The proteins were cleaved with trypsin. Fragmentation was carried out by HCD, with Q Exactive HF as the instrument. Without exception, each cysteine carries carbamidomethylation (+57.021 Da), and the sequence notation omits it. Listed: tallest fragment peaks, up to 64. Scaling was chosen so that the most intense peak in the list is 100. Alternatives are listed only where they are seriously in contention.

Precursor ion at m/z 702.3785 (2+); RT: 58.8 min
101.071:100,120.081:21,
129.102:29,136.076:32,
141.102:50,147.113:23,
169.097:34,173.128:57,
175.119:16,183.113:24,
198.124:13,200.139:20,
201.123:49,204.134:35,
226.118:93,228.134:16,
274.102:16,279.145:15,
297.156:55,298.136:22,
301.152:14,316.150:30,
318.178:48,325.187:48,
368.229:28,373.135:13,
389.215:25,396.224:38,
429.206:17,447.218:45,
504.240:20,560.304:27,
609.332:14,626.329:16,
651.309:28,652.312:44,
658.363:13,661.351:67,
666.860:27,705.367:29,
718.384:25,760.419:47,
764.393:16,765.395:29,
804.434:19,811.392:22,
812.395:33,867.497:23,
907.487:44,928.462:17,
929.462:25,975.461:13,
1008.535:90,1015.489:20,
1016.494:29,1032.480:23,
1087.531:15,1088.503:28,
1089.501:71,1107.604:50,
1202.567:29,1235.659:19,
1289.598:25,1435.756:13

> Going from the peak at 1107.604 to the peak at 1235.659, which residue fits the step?
Taking the difference yields 128.055, in agreement with glutamine (Q), residue mass 128.059.

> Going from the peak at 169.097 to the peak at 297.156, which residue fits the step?
Delta = 128.059; match: glutamine (Q) (residue mass 128.059).

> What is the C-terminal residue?
Lysine, K.

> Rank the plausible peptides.
APQVTFVTIENGK (confident)

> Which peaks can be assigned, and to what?
mz,ion
101.071,Q immonium
120.081,F immonium
129.102,y1-H2O
141.102,a2
147.113,y1
169.097,b2
204.134,y2
279.145,b3-H2O
297.156,b3
301.152,y3-NH3
318.178,y3
325.187,internal-PQV
368.229,a4
396.224,b4
429.206,y4-H2O
447.218,y4
560.304,y5
609.332,y11-H2O++
626.329,b6-H2O
661.351,y6
666.860,y12++
760.419,y7
907.487,y8
1008.535,y9
1107.604,y10
1235.659,y11
Another precursor seems to contribute: LSDASYIFDNAGK (2+), giving b2 201.123, b3 316.150, y4 389.215, y5 504.240, y6 651.309, y7 764.393